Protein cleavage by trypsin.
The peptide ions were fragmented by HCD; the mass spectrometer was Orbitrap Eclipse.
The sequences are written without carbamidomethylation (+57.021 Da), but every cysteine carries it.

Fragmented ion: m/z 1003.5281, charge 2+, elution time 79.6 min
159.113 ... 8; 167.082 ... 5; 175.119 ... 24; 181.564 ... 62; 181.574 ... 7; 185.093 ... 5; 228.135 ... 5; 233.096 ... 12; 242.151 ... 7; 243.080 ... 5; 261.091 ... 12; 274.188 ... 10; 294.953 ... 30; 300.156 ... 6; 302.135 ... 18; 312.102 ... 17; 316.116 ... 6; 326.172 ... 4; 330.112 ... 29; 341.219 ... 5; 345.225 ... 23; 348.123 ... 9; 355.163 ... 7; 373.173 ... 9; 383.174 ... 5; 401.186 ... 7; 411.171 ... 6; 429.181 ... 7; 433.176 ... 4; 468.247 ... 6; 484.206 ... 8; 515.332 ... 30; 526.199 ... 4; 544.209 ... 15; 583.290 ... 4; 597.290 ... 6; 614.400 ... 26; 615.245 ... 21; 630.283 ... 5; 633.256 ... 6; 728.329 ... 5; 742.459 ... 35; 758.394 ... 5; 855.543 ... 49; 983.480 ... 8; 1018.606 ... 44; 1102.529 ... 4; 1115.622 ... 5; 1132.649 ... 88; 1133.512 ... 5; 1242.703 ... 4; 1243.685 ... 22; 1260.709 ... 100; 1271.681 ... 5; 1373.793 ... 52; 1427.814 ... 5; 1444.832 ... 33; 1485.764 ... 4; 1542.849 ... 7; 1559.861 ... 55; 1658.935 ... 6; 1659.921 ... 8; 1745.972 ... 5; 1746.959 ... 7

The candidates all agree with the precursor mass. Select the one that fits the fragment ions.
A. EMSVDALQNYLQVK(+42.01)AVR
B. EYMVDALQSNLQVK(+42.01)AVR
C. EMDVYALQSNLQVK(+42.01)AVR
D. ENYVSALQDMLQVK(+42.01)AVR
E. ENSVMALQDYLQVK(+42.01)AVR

Candidate A, EMSVDALQNYLQVK(+42.01)AVR. A count of matched b and y ions gives 18 for A, 7 for B, 9 for C, 7 for D and 8 for E.

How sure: firm
Assignments:
- y1, 175.119
- y2, 274.188
- y3, 345.225
- y4, 515.332
- y5, 614.400
- y6, 742.459
- y7, 855.543
- y8, 1018.606
- y9, 1132.649
- y10, 1260.709
- y11, 1373.793
- y12, 1444.832
- y13, 1559.861
- y14, 1658.935
- y15, 1745.972
- b2, 261.091
- b3, 348.123
- b6, 633.256
- y9-NH3, 1115.622
- y10-NH3, 1243.685
- y12-NH3, 1427.814
- b2-H2O, 243.080
- b3-H2O, 330.112
- b4-H2O, 429.181
- b5-H2O, 544.209
- b6-H2O, 615.245
- b7-H2O, 728.329
- a2, 233.096
- internal QV, 228.135
- internal LQ, 242.151
- internal DAL, 300.156
- internal SVD, 302.135
- internal LQV, 341.219
- internal SVDA, 373.173
- internal MSVD, 433.176